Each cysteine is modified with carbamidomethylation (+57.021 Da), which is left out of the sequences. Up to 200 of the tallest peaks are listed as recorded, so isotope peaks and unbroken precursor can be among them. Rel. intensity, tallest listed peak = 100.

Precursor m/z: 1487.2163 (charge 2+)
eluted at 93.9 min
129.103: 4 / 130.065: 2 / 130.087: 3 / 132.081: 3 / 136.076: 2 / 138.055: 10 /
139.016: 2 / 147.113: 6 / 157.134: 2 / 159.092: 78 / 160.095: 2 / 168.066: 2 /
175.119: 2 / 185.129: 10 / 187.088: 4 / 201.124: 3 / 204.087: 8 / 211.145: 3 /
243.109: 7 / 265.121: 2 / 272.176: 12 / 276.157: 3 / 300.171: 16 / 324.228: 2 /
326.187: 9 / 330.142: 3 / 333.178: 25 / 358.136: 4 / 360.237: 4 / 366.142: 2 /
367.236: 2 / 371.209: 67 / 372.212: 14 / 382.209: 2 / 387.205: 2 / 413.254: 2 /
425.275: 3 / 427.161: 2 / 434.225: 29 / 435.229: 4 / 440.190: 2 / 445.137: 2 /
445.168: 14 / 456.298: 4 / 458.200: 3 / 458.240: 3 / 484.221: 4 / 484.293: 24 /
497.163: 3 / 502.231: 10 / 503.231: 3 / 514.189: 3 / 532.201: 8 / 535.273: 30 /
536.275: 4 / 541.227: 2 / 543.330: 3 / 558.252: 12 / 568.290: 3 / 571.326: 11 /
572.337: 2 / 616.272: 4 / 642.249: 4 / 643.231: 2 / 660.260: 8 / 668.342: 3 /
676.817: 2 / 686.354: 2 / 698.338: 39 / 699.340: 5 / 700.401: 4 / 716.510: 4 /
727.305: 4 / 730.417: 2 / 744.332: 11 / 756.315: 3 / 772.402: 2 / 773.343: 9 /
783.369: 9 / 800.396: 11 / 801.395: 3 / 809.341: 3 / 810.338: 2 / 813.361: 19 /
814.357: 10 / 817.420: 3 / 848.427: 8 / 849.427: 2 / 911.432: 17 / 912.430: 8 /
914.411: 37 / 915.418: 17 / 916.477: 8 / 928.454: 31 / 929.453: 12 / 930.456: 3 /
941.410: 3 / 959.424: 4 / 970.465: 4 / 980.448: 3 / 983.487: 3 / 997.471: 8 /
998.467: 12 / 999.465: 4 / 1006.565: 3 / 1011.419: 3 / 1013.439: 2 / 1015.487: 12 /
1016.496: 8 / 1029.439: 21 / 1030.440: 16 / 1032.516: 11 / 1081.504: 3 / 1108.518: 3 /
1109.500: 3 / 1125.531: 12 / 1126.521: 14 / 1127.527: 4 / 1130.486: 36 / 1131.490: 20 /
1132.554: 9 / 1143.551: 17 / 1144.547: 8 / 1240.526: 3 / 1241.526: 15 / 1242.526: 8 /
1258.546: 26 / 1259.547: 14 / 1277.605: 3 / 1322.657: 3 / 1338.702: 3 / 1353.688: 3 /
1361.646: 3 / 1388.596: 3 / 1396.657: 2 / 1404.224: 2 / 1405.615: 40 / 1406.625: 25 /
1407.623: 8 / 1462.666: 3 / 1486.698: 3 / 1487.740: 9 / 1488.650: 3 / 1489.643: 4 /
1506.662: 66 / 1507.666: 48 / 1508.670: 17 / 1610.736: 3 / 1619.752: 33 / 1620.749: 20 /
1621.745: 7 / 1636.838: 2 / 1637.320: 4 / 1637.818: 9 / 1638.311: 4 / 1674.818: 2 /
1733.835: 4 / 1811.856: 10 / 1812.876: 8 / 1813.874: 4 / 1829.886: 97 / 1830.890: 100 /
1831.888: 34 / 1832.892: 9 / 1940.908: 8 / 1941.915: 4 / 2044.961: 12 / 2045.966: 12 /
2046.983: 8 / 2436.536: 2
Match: ALWLSDNQSQPLLTFQTDTDYTTGEK with an M+1 precursor, 90%
PTMs: none | Matched intensity: 82% | Cleavages seen: 23 of 25 | Species: Homo sapiens | Measured neutral mass: 2972.418 Da (M+1 peak) | Order not fixed by the main ion series: A1-L2, P11-L12
Labelled peaks: y16 13C (1830.890); y16 (1829.886); Imm-W (159.092); b3 (371.209); y13 (1506.662); y13 13C (1507.666); y12 (1405.615); y6 (698.338); y8 (914.411); y10 (1130.486); y16 13C2 (1831.888); y14 (1619.752); b8 (928.454); y5 (535.273); y4 (434.225); y11 (1258.546); y12 13C (1406.625); y3 (333.178); b4 (484.293); y9 (1029.439); y10 13C (1131.490); y14 13C (1620.749); y7 (813.361); y8 13C (915.418); b10 (1143.551); b8-NH3 (911.432); y13 13C2 (1508.670); int. LW (300.171); y9 13C (1030.440); y11-NH3 (1241.526); int. SDNQ (445.168); b10-NH3 (1126.521); y11 13C (1259.547); b3 13C (372.212); b10-H2O (1125.531); y18 13C (2045.966); y18 (2044.961); b9-NH3 (998.467); b8 13C (929.453); b9 (1015.487); int. LW-CO (272.176); b5 (571.326); b7 (800.396); b2 (185.129); int. WLSD (502.231); y16 13C3 (1832.892); b7-NH3 (783.369); b10 13C (1144.547); b9 13C (1016.496); y18 13C2 (2046.983); y12 13C2 (1407.623); y11-NH3 13C (1242.526); y17-NH3 (1940.908); b8-NH3 13C (912.430); b9-H2O (997.471); int. NQ (243.109); y14 13C2 (1621.745); y1 (147.113); y6 13C (699.340); y1-H2O (129.103); y13-NH3 (1489.643); b9-NH3 13C (999.465); y17-NH3 13C (1941.915); int. DNQ (358.136); a4 (456.298); y4 13C (435.229); y5 13C (536.275); b10-NH3 13C (1127.527); int. PLLTFQ (700.401); y17-H2O++ (970.465); b7 13C (801.395); int. PLLT (425.275); int. PL (211.145); y1-NH3 (130.087); int. LS (201.124); y2 (276.157); int. NQSQ (458.200); y11-H2O (1240.526); int. NQS (330.142); y9-H2O (1011.419); a5 (543.330); b12 (1353.688); b8 13C2 (930.456); int. WLSD 13C (503.231); y12-NH3 (1388.596); b6-H2O (668.342); int. WLS (387.205); int. PLL (324.228); a2 (157.134); Imm-Y (136.076); b6 (686.354); a7 (772.402); int. LWL (413.254); int. YT (265.121); Imm-W 13C (160.095)

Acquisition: The sample is from Homo sapiens. The peptides come from proteins digested with trypsin. Ion dissociation was performed by HCD.